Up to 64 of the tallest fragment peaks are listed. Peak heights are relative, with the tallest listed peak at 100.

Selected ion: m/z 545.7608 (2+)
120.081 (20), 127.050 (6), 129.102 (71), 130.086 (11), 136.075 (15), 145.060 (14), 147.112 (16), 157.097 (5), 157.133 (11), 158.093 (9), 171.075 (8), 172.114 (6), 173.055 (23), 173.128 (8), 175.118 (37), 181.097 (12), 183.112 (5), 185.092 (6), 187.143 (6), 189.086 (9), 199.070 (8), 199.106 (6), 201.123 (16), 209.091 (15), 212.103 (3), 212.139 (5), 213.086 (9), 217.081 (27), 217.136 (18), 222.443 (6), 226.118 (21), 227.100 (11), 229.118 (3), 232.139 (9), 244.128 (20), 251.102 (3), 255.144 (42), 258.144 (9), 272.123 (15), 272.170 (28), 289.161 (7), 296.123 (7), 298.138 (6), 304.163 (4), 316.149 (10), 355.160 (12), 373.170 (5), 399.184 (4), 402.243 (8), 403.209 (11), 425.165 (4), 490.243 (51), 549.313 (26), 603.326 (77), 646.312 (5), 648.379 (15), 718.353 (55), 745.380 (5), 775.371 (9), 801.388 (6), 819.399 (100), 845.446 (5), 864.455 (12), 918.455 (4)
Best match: N[+0.9840]GVTDLSMPR
Posterior probability: 98%
Could also be: none
Molecular formula: C44H75N13O17S
Precursor mass error: -5.0 ppm
Intensity explained: 67%
Bond coverage: 8 of 9
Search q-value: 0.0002
Protein match: ADP-ribose glycohydrolase OARD1 (Oard1, Q8R5F3)
Taxon: Mus musculus
Precursor neutral mass: 1089.507 Da
Matched peaks:
129.102 internal GV-CO
145.060 a2
157.097 internal GV
158.093 y1-NH3
173.055 b2
173.128 internal VT-CO
175.118 y1
183.112 internal VT-H2O
189.086 internal TD-CO
199.070 internal TD-H2O
201.123 internal VT
217.081 internal TD
229.118 internal DL
244.128 a3
255.144 y2-NH3
258.144 internal GVT
272.123 b3
272.170 y2
298.138 internal VTD-H2O
316.149 internal VTD
355.160 b4-H2O
373.170 b4
403.209 y3
490.243 y4
603.326 y5
718.353 y6
801.388 y7-H2O
819.399 y7

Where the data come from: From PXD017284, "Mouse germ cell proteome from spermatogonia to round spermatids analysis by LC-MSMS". Taxon: Mus musculus. Conditions of this sample: material: male germ cells; fraction: fraction 1. Enzyme: trypsin. Spectra were recorded on Q Exactive HF using HCD fragmentation.